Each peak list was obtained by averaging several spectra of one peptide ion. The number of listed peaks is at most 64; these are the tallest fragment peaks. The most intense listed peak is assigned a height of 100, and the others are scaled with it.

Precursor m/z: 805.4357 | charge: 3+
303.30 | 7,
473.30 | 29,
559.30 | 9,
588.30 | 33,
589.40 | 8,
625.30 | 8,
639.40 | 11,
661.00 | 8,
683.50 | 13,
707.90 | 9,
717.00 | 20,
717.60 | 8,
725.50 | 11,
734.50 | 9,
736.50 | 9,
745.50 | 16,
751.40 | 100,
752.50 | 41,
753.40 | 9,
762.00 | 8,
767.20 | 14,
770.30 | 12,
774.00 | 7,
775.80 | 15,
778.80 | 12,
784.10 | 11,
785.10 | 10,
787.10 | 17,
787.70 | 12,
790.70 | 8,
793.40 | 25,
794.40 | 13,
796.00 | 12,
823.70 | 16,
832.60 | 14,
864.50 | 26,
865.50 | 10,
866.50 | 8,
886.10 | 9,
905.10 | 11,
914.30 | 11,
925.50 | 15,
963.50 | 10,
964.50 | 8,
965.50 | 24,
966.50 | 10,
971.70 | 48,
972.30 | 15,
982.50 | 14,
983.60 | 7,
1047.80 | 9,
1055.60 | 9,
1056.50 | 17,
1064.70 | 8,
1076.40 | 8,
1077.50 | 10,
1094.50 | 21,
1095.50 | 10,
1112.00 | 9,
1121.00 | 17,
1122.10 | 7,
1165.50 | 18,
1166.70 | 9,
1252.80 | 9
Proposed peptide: TGKPLSVELGPGLAETIYDGIQR [very high]
Modifications: none; Calculated monoisotopic mass: 2413.2853 Da; Cleavages seen: 12 of 22; Source protein: V-type proton ATPase catalytic subunit A (vma1, P31406); Position in protein: 89-111; Organism: Schizosaccharomyces pombe; Residues the ladder does not order: T1-K3, P4-V7, E8-L9, P11-L13, G20-I21, Q22-R23
Annotated peaks: 303.30: y2; 473.30: y4; 588.30: y5; 589.40: y5 13C; 625.30: b13(2+); 661.00: b14(2+); 683.50: b7; 725.50: b15(2+); 745.50: y14(2+); 751.40: y6; 752.50: y6 13C; 832.60: b17(2+); 864.50: y7; 865.50: y7 13C; 905.10: b18-H2O(2+); 914.30: b18(2+); 925.50: b9; 965.50: y8; 966.50: y8 13C; 971.70: b19(2+); 982.50: b10; 983.60: b10 13C; 1064.70: y20(2+); 1077.50: y9-NH3; 1094.50: y9; 1095.50: y9 13C; 1165.50: y10; 1166.70: y10 13C

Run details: The origin of the sample is Schizosaccharomyces pombe. Fragmentation | CID. Fragments were measured at unit resolution, so match them within 0.5 m/z.